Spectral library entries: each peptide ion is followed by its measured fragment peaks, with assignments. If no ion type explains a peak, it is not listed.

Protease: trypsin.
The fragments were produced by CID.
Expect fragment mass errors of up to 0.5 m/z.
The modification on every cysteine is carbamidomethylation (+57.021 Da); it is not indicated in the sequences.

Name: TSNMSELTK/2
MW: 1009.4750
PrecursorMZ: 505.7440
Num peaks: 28
147.09 4 y1
161.05 6 a2
189.04 13 b2
248.16 8 y2
285.16 5 b3-H2O
303.15 10 b3
361.29 9 y3
411.82 13 y7++
490.26 4 y4
559.25 5 y5-H2O
577.26 68 y5
578.26 15 y5 13C
650.16 3 b6
708.34 43 y6
709.30 10 y6 13C
735.28 3 a7
745.32 3 b7-H2O
763.28 3 b7
804.34 3 y7-H2O
805.35 8 y7-NH3
806.35 3 y7-NH3 13C
822.36 100 y7
823.39 26 y7 13C
864.37 4 b8
891.35 5 y8-H2O
892.48 5 y8-NH3
909.39 8 y8
910.32 3 y8 13C
How sure: secure, 99%